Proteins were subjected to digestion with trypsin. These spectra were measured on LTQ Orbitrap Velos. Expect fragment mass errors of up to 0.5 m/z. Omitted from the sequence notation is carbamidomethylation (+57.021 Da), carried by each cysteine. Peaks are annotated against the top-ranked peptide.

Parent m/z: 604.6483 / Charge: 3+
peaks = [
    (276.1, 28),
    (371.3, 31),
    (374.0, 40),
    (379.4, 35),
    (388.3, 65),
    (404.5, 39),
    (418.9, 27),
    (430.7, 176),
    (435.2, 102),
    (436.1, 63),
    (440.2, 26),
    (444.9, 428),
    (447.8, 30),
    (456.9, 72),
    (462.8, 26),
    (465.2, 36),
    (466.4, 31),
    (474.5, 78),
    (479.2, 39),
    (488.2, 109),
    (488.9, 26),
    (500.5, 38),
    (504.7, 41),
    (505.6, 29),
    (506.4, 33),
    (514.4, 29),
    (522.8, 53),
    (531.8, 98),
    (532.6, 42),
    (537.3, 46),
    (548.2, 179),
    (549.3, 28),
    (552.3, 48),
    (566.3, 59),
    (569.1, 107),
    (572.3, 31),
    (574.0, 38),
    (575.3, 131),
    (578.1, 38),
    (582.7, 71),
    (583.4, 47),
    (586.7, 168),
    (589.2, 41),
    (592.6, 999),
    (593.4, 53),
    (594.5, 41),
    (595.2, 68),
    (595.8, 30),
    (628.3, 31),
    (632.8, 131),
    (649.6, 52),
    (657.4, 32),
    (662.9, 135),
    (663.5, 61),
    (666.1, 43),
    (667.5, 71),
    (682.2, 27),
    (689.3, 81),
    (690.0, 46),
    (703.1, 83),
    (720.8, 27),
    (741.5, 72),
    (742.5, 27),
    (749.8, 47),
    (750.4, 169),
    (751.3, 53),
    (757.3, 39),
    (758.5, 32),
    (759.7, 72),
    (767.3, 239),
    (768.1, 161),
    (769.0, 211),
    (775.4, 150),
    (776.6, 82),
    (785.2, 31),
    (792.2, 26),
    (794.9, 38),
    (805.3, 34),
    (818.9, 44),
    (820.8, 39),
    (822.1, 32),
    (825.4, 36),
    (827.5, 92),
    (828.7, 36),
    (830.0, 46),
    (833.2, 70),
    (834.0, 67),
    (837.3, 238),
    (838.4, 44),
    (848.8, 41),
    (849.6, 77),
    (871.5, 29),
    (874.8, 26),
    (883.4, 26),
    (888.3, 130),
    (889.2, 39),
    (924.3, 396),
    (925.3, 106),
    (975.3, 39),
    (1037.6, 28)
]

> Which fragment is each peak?
435.2 = y3 +CQK, 548.2 = y4 +I, 750.4 = y6 +SD, 837.3 = y7 +S, 924.3 = y8 +S, 769.0 = y13^2, 276.1 = b2 +FK, 775.4 = b6, 888.3 = b7 +L, 444.9 = b7^2, 488.2 = b8^2 +S, 531.8 = b9^2 +S, 575.3 = b10^2 +S, 632.8 = b11^2 +D, 689.3 = b12^2 +I, 549.3 = y4 13C, 751.3 = y6 13C, 838.4 = y7 13C, 889.2 = b7 13C, 925.3 = y8 13C

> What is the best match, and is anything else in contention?
1) FKKEEILSSSDICQK (confident)

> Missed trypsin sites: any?
Yes; the enzyme missed 2, after K2 and K3.

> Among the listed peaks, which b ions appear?
b2, b6, b7, b8, b9, b10, b11 and b12.

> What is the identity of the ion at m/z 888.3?
The signal at m/z 888.3 corresponds to b7, namely the first 7 residues (FKKEEIL), charge 1+.